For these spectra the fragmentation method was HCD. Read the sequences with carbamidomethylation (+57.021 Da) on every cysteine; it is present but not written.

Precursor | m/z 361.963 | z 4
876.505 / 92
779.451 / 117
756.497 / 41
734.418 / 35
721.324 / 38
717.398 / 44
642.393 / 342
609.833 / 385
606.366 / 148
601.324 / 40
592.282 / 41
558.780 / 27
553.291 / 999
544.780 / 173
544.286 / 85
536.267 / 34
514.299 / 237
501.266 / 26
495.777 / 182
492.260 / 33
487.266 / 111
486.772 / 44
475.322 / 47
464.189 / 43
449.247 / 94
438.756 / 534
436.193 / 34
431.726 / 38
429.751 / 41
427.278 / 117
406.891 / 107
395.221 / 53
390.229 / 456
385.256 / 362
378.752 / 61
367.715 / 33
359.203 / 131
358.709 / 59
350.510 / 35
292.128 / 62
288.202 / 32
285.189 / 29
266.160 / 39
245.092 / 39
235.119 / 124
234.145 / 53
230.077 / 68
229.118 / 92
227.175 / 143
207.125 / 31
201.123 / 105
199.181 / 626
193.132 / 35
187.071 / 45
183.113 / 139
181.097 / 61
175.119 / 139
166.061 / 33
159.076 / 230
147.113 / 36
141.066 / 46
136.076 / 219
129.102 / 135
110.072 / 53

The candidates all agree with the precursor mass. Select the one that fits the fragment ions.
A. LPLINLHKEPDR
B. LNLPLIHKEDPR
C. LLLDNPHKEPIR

LLLDNPHKEPIR, labeled C.

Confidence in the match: 0.99
Fragment ions: {"110.072": "Imm-H", "175.119": "y1", "193.132": "y3²⁺", "199.181": "a2", "201.123": "internal LD-CO", "207.125": "internal PH-CO", "227.175": "b2", "229.118": "internal LD", "230.077": "internal DN", "235.119": "internal PH", "266.160": "internal HK", "288.202": "y2", "385.256": "y3", "390.229": "y6²⁺", "406.891": "y10³⁺", "429.751": "y7-H2O²⁺", "438.756": "y7²⁺", "464.189": "internal DNPH", "486.772": "y8-H2O²⁺", "487.266": "y8-NH3²⁺", "492.260": "internal PHKE", "495.777": "y8²⁺", "514.299": "y4", "544.286": "y9-H2O²⁺", "544.780": "y9-NH3²⁺", "553.291": "y9²⁺", "601.324": "y10-NH3²⁺", "609.833": "y10²⁺", "642.393": "y5", "779.451": "y6", "876.505": "y7"}